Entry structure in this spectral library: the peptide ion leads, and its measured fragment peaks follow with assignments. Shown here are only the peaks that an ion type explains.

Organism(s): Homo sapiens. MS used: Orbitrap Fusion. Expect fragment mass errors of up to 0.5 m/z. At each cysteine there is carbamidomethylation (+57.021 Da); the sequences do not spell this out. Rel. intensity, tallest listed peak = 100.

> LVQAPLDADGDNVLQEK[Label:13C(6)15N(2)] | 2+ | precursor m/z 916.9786
1. '155.04': 14 <y1>
2. '185.12': 47 <a2>
3. '213.13': 31 <b2>
4. '266.17': 9 <y2-H2O>
5. '284.09': 13 <y2>
6. '313.15': 10 <a3>
7. '323.20': 5 <b3-H2O>
8. '341.20': 79 <b3>
9. '394.20': 14 <b4-H2O or y3-H2O>
10. '412.26': 30 <b4 or y3>
11. '509.20': 5 <b5>
12. '525.32': 26 <y4>
13. '526.32': 5 <y4 M+1>
14. '624.38': 7 <y5>
15. '711.30': 19 <y13^2>
16. '738.44': 24 <y6>
17. '739.45': 6 <y6 M+1>
18. '910.42': 38 <y8>
19. '911.41': 15 <y8 M+1>
20. '1025.46': 22 <y9>
21. '1026.44': 10 <y9 M+1>
22. '1079.49': 6 <y10-NH3>
23. '1096.49': 32 <y10>
24. '1097.50': 17 <y10 M+1>
25. '1211.51': 34 <y11>
26. '1212.48': 17 <y11 M+1>
27. '1324.55': 14 <y12>
28. '1325.60': 10 <y12 M+1>
29. '1403.61': 9 <y13-H2O or b14-H2O>
30. '1404.58': 12 <b14-NH3 or y13-NH3>
31. '1421.64': 100 <y13>
32. '1422.65': 67 <y13 M+1>
33. '1492.67': 23 <y14>
34. '1493.68': 17 <y14 M+1>
35. '1603.71': 5 <y15-NH3>
Reliability: near certain

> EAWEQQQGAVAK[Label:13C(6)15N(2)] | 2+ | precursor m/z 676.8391
1. '137.10': 66 <y1-H2O>
2. '155.07': 42 <y1>
3. '159.10': 100 <imm(W)>
4. '173.06': 19 <a2>
5. '183.13': 15 <b2-H2O>
6. '201.07': 17 <b2>
7. '226.15': 39 <y2>
8. '325.26': 14 <y3>
9. '369.09': 18 <b3-H2O>
10. '387.19': 9 <b3>
11. '453.20': 21 <y5>
12. '516.18': 10 <b4>
13. '564.26': 9 <y6-NH3>
14. '581.33': 12 <y6>
15. '616.23': 14 <a5>
16. '667.61': 41 <parent-H2O^2>
17. '709.38': 15 <y7>
18. '820.44': 22 <y8-NH3>
19. '837.45': 24 <y8>
20. '838.44': 10 <y8 M+1>
21. '966.42': 26 <y9>
22. '967.44': 12 <y9 M+1>
Reliability: near certain

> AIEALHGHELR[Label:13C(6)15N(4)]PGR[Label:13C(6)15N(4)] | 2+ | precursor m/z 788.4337
1. '157.09': 11 <a2>
2. '185.12': 26 <y1 or b2>
3. '314.15': 19 <b3>
4. '321.18': 7 <y3-H2O>
5. '339.17': 25 <y3>
6. '357.19': 5 <a4>
7. '385.13': 23 <b4>
8. '386.17': 6 <b4 M+1>
9. '498.26': 4 <b5>
10. '530.78': 13 <y9-H2O^2>
11. '539.78': 16 <y9^2>
12. '607.25': 4 <a6>
13. '618.35': 14 <y5>
14. '631.86': 35 <y11^2>
15. '635.26': 9 <b6>
16. '687.46': 12 <y12-H2O^2 or b13-H2O^2>
17. '692.36': 8 <b7>
18. '696.47': 12 <y12^2 or b13^2>
19. '729.33': 6 <y6-H2O>
20. '744.07': 8 <y13-H2O^2>
21. '752.95': 9 <y13^2>
22. '779.51': 100 <parent-H2O^2>
23. '829.37': 6 <b8>
24. '884.39': 6 <y7>
25. '923.40': 19 <y8-H2O>
26. '941.42': 16 <y8>
27. '942.40': 6 <y8 M+1>
28. '958.40': 10 <b9>
29. '959.30': 8 <b9 M+1>
30. '1060.49': 12 <y9-H2O>
31. '1078.50': 10 <y9>
32. '1237.55': 10 <b11>
33. '1238.60': 9 <b11 M+1>
Reliability: near certain

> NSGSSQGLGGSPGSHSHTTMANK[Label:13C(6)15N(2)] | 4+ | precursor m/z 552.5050
1. '174.03': 16 <a2>
2. '184.04': 10 <b2-H2O>
3. '202.03': 26 <b2>
4. '242.01': 8 <b3-NH3>
5. '269.14': 27 <y2>
6. '340.07': 18 <y3>
7. '425.82': 30 <y12^3>
8. '471.21': 12 <y4>
9. '517.85': 8 <y9^2>
10. '572.26': 12 <y5>
11. '589.82': 15 <y11^2>
12. '601.13': 20 <b7-NH3>
13. '602.18': 8 <b7-NH3 M+1>
14. '618.26': 23 <b7>
15. '619.24': 8 <b7 M+1>
16. '638.34': 100 <y12^2>
17. '673.27': 23 <y6>
18. '682.06': 15 <y13^2>
19. '710.26': 7 <y14^2>
20. '738.93': 56 <y15^2>
21. '810.34': 11 <y7>
22. '823.85': 8 <y17^2>
23. '897.39': 12 <y8>
24. '1034.43': 12 <y9>
25. '1178.53': 8 <y11>
26. '1275.45': 7 <y12>
Reliability: near certain